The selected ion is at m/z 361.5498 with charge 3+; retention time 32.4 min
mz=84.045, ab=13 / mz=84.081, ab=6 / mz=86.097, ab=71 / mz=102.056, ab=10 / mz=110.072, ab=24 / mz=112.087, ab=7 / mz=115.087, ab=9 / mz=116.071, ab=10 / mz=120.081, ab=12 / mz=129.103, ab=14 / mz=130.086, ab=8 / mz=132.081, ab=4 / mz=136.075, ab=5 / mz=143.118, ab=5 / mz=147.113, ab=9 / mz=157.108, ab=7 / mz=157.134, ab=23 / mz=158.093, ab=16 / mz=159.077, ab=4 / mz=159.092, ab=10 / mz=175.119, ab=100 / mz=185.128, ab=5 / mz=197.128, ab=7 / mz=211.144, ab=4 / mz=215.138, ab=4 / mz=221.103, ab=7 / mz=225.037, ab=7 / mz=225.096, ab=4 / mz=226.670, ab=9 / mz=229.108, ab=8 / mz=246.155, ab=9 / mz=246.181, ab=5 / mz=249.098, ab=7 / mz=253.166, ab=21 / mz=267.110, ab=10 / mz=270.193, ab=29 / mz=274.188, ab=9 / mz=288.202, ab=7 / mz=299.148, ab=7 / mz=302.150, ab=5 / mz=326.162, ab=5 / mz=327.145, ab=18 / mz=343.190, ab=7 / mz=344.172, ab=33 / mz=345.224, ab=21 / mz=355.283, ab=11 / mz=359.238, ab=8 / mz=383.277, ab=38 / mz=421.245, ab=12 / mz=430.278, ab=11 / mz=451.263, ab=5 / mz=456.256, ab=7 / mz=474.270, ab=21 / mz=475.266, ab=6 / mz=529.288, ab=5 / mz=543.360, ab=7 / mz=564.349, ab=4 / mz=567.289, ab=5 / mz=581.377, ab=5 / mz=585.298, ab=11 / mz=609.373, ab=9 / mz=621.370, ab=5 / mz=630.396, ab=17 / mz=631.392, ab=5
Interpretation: LRLPEEAVR
How sure: 0.99
Could also be: n/a
Mods: none
Theoretical neutral mass: 1081.6244 Da
Precursor mass error: +2.9 ppm
Bond coverage: 6 of 8
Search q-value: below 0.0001
From protein: Redoxin domain-containing protein (OGH68_19025, A0ABY6I928)
Organism: Streptomyces peucetius
Precursor neutral mass: 1081.628 Da
Order not fixed by the main ion series: L1-R2, P4-E5
Ion assignments: 175.119: y1, 274.188: y2, 345.224: y3, 474.270: y4, 270.193: b2, 383.277: b3, 609.373: b5, 157.108: y1-H2O, 158.093: y1-NH3, 456.256: y4-H2O, 585.298: y5-H2O, 253.166: b2-NH3, 355.283: a3, 581.377: a5, 211.144: internal-LP, 84.045: imm. E-H2O, 86.097: imm. L/I, 102.056: imm. E, 112.087: imm. R-NH3

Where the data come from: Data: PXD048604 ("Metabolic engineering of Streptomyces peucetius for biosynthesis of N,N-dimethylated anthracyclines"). Organism(s): Streptomyces peucetius subsp. caesius. Digested with trypsin. Acquired on Q Exactive HF with HCD.